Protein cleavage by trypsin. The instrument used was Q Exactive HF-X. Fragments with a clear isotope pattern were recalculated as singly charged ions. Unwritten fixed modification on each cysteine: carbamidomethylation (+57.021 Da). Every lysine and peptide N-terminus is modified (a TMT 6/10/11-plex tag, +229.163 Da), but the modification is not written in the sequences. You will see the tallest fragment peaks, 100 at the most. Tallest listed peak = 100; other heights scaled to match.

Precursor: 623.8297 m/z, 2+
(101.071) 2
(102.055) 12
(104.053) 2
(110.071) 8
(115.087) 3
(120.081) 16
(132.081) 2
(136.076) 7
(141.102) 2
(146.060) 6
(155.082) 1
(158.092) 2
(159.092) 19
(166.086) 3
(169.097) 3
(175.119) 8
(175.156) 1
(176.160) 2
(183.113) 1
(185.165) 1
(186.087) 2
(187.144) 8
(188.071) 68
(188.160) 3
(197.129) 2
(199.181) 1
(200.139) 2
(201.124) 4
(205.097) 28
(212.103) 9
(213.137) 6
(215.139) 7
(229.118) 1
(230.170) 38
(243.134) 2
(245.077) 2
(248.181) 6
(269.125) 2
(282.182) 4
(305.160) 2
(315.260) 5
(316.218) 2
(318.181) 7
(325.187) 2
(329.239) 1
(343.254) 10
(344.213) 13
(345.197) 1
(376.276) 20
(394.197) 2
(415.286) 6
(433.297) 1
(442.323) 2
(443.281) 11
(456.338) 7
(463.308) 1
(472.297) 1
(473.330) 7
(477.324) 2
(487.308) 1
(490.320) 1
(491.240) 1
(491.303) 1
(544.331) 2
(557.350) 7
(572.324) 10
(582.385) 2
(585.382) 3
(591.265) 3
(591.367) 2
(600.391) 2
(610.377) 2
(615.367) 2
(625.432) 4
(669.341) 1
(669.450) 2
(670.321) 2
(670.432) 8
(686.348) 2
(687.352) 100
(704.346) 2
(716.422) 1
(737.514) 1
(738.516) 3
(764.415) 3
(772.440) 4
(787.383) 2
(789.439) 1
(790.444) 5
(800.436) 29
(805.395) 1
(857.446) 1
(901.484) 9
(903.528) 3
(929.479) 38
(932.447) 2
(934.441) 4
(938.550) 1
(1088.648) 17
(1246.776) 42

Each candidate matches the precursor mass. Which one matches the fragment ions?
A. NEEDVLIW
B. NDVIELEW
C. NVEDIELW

Chosen: C (NVEDIELW).

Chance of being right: 0.99
Peak labels: y1 (205.097); y2 (318.181); b1 (344.213); b2 (443.281); b3 (572.324); b4 (687.352); b5 (800.436); b6 (929.479); b4-H2O (669.341); b4-NH3 (670.321); a1 (316.218); a2 (415.286); a3 (544.331); a5 (772.440); a6 (901.484); imm. E (102.055); imm. W (159.092); whole tag (230.170)